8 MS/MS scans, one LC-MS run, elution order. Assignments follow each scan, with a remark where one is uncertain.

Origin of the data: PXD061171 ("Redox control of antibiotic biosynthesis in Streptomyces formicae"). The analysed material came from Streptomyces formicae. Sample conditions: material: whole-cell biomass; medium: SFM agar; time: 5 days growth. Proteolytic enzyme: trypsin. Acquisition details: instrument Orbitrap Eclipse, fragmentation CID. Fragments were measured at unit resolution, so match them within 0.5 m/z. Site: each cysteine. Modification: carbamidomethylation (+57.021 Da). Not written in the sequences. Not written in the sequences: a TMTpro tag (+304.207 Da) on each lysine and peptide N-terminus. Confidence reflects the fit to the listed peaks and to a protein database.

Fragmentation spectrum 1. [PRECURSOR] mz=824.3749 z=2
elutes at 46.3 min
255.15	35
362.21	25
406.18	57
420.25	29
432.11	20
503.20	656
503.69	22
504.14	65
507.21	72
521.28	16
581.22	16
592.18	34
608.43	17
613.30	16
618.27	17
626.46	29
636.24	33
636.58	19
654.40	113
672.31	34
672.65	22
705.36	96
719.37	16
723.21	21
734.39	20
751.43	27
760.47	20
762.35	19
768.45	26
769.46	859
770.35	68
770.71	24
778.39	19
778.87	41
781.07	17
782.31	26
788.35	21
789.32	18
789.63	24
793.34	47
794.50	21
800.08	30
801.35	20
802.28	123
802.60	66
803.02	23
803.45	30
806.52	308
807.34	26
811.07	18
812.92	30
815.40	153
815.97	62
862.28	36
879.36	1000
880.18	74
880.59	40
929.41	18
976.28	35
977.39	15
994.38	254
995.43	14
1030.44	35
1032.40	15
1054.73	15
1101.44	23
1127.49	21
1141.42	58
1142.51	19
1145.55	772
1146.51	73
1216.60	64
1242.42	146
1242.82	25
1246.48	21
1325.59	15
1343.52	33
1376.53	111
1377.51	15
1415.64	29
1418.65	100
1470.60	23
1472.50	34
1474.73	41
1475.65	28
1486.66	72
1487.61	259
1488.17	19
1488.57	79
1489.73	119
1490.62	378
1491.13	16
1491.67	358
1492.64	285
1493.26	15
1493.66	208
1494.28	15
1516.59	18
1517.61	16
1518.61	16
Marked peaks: y2-17 (255.15), b1 (406.18), y3 (432.11), y4 (503.20), b2 (507.21), a3 (626.46), b3 (654.40), b4-18 (751.43), b4 (769.46), b4+i (770.35), prec-18(2+) (815.40), y7-17 (862.28), y7 (879.36), y7+i (880.18), b5 (929.41), y8-18 (976.28), y8 (994.38), y8+i (995.43), b6 (1030.44), b7-18 (1127.49), y9 (1141.42), y9+i (1142.51), b7 (1145.55), b7+i (1146.51), b8 (1216.60), y10 (1242.42), b9 (1376.53), b9+i (1377.51)
Likeliest peptide: TTFN(deam)CTDACPR
Estimated confidence: 99%
Molecular formula: C61[13C]7H107N17[15N]2O24S2
Bond coverage: 9 of 10

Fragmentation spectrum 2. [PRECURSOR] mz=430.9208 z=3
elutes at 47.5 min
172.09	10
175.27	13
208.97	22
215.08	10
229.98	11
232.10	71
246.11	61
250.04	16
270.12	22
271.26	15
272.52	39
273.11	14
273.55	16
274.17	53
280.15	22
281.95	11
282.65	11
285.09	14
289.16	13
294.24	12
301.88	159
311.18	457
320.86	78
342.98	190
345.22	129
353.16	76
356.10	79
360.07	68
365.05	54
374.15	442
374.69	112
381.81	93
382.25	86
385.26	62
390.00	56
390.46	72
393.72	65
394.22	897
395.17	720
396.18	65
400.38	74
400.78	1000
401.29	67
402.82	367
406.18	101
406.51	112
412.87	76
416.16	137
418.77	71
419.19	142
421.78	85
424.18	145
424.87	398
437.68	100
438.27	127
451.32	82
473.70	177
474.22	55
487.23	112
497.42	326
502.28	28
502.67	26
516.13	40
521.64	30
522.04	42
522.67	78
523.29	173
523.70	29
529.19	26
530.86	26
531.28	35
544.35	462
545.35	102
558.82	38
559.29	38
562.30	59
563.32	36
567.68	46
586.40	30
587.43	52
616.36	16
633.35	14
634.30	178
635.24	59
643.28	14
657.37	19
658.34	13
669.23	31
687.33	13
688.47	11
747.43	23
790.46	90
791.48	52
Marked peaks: y2 (246.11), y3 (345.22), b6(2+) (374.15), b7(2+) (402.82), y4 (416.16), prec-18(3+) (424.87), b8(2+) (438.27), b9(2+) (473.70), y5 (487.23), b10(2+) (523.29), y6 (544.35), y6+i (545.35), b11(2+) (558.82), b5 (634.30), b5+i (635.24), y7 (657.37), b6 (747.43)
Likeliest peptide: GAGSGIGAAVAR
Estimated confidence: 90%
Molecular formula: C48[13C]7H96N16[15N]2O17
Bond coverage: 7 of 11
Termini: one end was not made by the enzyme

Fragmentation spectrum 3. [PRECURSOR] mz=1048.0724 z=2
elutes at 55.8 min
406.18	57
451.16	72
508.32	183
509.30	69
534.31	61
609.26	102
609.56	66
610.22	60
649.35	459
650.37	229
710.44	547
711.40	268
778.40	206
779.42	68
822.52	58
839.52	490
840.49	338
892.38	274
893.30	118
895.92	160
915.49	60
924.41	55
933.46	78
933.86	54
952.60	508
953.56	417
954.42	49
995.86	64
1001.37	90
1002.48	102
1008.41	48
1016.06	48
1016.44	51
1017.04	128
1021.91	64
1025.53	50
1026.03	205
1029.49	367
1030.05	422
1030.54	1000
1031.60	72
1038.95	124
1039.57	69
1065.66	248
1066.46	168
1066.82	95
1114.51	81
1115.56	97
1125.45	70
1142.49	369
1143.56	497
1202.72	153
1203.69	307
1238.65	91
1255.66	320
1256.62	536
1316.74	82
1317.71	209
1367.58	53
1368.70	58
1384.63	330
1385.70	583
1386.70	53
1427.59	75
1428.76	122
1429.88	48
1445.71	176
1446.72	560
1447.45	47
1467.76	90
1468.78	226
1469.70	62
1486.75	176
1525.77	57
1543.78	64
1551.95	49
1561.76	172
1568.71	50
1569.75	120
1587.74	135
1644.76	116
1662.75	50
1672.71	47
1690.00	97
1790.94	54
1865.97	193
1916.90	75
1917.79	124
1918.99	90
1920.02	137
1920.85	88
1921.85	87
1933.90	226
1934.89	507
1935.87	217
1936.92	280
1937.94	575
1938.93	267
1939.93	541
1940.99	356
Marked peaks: b1 (406.18), y2 (508.32), y2+i (509.30), b2 (534.31), y3 (609.26), b3 (649.35), b3+i (650.37), y4 (710.44), y4+i (711.40), b4 (778.40), b4+i (779.42), y5 (839.52), y5+i (840.49), b5 (892.38), b5+i (893.30), y6 (952.60), b6 (1029.49), y7 (1065.66), y7+i (1066.46), b7 (1142.49), y8 (1202.72), b8-17 (1238.65), b8 (1255.66), y9 (1316.74), b9-17 (1367.58), b9 (1384.63), y10-17 (1428.76), y10-17+i (1429.88), y10 (1445.71), b10-18 (1467.76), b10-17 (1468.78), b10-17+i (1469.70), y11-17 (1543.78), b11-18 (1568.71), b11-17 (1569.75)
Likeliest peptide: TQDENHLLETTGK with an M+1 precursor
Estimated confidence: 95%
Molecular formula: C77[13C]14H150N20[15N]4O31
Bond coverage: 11 of 12
Source protein: Ketol-acid reductoisomerase (NADP(+)) (ilvC, A0A291QG73)
Species: Streptomyces formicae

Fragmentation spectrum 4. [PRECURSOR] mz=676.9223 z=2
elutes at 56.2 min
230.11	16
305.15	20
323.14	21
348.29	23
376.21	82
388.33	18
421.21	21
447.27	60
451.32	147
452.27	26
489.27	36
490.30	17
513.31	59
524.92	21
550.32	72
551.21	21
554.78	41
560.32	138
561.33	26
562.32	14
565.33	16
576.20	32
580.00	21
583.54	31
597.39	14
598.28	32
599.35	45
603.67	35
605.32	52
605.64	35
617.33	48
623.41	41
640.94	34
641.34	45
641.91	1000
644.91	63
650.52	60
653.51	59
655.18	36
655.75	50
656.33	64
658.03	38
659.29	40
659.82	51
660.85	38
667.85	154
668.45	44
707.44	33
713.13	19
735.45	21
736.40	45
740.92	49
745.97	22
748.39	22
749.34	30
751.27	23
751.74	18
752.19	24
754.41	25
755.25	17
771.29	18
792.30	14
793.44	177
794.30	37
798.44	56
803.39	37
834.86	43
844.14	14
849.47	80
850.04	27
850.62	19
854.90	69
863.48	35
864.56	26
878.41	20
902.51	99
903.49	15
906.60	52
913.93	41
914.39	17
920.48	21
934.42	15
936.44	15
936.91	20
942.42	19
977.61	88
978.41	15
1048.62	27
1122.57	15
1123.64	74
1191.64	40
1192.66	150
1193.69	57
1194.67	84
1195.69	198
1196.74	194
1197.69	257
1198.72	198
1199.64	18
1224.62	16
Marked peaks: a1 (348.29), b1 (376.21), y1 (451.32), y1+i (452.27), b2 (489.27), b3 (560.32), b3+i (561.33), y2 (598.28), b4-18 (599.35), b4 (617.33), y3 (735.45), b5-18 (736.40), b5 (754.41), y5 (863.48)
Likeliest peptide: ALAGHFK with an M+1 precursor
Estimated confidence: 70%

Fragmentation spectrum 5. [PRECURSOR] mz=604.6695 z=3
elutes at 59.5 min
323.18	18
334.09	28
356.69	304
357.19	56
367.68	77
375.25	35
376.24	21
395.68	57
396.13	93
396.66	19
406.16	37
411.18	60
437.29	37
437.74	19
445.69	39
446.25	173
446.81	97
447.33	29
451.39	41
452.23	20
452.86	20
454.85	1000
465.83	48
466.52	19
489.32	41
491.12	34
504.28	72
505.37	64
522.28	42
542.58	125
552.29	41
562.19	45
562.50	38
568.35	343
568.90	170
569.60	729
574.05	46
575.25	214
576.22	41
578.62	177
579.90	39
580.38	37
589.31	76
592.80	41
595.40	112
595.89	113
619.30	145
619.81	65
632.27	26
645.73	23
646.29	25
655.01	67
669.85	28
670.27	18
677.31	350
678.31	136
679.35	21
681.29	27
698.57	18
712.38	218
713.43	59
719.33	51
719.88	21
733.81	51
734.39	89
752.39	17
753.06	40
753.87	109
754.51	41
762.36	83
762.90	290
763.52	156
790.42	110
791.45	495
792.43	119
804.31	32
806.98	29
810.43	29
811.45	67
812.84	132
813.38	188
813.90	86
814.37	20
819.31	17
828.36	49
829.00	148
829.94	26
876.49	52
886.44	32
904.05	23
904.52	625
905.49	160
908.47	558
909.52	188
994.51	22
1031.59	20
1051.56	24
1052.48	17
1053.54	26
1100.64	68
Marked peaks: y6(2+) (356.69), y3 (375.25), y8(2+) (454.85), y4 (504.28), y11(2+) (568.35), y5 (575.25), y5+i (576.22), b10(2+) (619.30), b4 (677.31), b4+i (678.31), y6 (712.38), y6+i (713.43), b5 (734.39), b13-18(2+) (753.87), b13(2+) (762.90), b6 (791.45), b6+i (792.43), y7 (811.45), b7-18 (886.44), b7 (904.52), b7+i (905.49), y8 (908.47), y8+i (909.52), b9 (1100.64)
Likeliest peptide: TVGN(deam)GGLPVHAESLR
Estimated confidence: 98%
Molecular formula: C72[13C]7H131N21[15N]2O25
Bond coverage: 10 of 14
Source protein: Cytochrome (KY5_7053c, A0A291QK38)
Species: Streptomyces formicae

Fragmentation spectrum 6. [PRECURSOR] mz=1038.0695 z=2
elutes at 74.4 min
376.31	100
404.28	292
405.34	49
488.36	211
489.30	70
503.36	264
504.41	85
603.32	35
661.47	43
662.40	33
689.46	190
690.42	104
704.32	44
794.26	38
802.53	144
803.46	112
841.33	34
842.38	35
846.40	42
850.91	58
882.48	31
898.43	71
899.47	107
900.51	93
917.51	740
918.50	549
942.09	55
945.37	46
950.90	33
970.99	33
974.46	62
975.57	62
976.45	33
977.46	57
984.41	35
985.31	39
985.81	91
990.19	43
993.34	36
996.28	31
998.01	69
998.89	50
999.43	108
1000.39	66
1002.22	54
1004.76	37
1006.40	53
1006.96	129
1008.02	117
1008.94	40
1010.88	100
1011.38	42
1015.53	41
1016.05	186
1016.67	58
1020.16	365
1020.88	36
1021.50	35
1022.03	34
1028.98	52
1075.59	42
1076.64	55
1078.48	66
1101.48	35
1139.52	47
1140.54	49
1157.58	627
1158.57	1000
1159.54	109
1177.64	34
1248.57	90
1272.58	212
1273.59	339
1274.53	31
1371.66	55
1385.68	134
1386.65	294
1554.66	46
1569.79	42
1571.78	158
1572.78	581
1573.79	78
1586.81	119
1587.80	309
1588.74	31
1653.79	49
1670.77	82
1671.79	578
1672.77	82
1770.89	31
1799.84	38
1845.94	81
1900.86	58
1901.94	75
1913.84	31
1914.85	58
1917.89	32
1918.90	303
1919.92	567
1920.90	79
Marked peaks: a1 (376.31), b1 (404.28), b1+i (405.34), y4 (488.36), y4+i (489.30), b2 (503.36), b2+i (504.41), y5 (603.32), a3 (661.47), b3 (689.46), b3+i (690.42), y6 (704.32), b4 (802.53), y8 (898.43), b5-18 (899.47), b5 (917.51), b5+i (918.50), b6 (974.46), y9 (999.43), y9+i (1000.39), b7 (1075.59), y11-18 (1139.52), y11-17 (1140.54), y11 (1157.58), b8-18 (1158.57), b8-18+i (1159.54), y12 (1272.58), y13 (1385.68), y14-17 (1554.66), y14 (1571.78), b12 (1586.81), y15-17 (1653.79), y15 (1670.77)
Likeliest peptide: VVWIDGTTGHTDLVTR with an M+1 precursor
Estimated confidence: 99%
Molecular formula: C86[13C]7H149N23[15N]2O28
Bond coverage: 11 of 15
Source protein: Zinc metalloproteinase / aureolysin (KY5_6977c, A0A291QKM1)
Species: Streptomyces formicae

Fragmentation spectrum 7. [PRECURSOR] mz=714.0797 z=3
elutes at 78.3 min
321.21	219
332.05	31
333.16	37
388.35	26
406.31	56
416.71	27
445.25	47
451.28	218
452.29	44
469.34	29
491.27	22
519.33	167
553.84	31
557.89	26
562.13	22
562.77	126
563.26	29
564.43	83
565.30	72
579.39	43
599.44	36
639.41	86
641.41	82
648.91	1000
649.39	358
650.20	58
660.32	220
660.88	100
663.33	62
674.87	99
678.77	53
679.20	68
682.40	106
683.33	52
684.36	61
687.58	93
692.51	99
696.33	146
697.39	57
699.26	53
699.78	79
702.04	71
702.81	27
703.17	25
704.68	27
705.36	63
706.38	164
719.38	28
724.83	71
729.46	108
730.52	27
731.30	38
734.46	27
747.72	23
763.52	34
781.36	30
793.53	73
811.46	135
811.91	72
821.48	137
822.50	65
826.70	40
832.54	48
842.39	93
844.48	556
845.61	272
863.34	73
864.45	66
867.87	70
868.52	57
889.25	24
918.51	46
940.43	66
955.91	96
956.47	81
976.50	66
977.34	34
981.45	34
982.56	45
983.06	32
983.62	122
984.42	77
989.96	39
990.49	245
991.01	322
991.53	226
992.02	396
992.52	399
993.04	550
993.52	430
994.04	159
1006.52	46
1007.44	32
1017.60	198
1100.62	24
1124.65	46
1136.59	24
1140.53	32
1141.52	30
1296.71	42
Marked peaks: b1 (406.31), y1 (451.28), y1+i (452.29), b2 (519.33), y2 (579.39), y8(2+) (648.91), b9(2+) (660.32), y3 (692.51), y9(2+) (706.38), b10(2+) (724.83), b4 (729.46), b4+i (730.52), y11(2+) (811.46), y4 (821.48), y4+i (822.50), b5 (844.48), y5-18 (918.51), y8 (1296.71)
Likeliest peptide: TLPIN(deam)GRFDELQK
Estimated confidence: 99%
Molecular formula: C84[13C]14H160N20[15N]4O28
Bond coverage: 8 of 12
Source protein: Xaa-Pro aminopeptidase (KY5_3975, A0A291QC02)
Species: Streptomyces formicae

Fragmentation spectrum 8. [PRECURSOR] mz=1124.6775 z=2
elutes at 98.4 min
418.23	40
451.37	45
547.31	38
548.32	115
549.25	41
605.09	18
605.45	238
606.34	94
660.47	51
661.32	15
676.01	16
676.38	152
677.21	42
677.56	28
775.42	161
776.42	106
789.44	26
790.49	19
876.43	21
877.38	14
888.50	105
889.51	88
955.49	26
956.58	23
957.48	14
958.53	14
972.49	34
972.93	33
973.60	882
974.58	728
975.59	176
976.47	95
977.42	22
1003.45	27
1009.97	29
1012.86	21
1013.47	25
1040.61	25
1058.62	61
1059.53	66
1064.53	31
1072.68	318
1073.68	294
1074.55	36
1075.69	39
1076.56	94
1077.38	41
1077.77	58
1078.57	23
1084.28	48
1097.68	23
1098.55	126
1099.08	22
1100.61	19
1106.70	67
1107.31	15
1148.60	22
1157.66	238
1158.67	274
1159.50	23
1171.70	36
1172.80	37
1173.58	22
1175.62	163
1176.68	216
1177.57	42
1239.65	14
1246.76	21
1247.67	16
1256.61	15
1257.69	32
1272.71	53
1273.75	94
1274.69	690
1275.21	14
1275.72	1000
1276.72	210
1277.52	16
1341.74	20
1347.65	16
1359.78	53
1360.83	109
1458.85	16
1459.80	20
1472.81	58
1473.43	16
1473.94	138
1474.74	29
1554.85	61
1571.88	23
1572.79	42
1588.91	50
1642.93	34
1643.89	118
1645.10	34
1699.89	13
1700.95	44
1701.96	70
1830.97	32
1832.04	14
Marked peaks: b1 (418.23), y1 (451.37), b2 (547.31), y2 (548.32), y2+i (549.25), y3 (605.45), y3+i (606.34), b3 (660.47), b3+i (661.32), y4 (676.38), y4+i (677.21), b4 (775.42), y5 (789.44), y6 (876.43), y6+i (877.38), b5 (888.50), y7-18 (955.49), y7 (973.60), b6 (975.59), b6+i (976.47), b7-18 (1058.62), b7-17 (1059.53), y8 (1072.68), b7 (1076.56), b7+i (1077.38), b8-18 (1157.66), b8-17 (1158.67), b8-17+i (1159.50), y9 (1171.70), b8 (1175.62), a9 (1246.76), y10 (1272.71), b9 (1274.69), y11-18 (1341.74), y11 (1359.78), b11 (1458.85), y12 (1472.81), b12 (1571.88), b13 (1642.93), y14 (1700.95)
Likeliest peptide: LELDLSTVVPSIAGPK with an M+1 precursor
Estimated confidence: 99%
Molecular formula: C90[13C]14H177N19[15N]4O30
Bond coverage: 15 of 15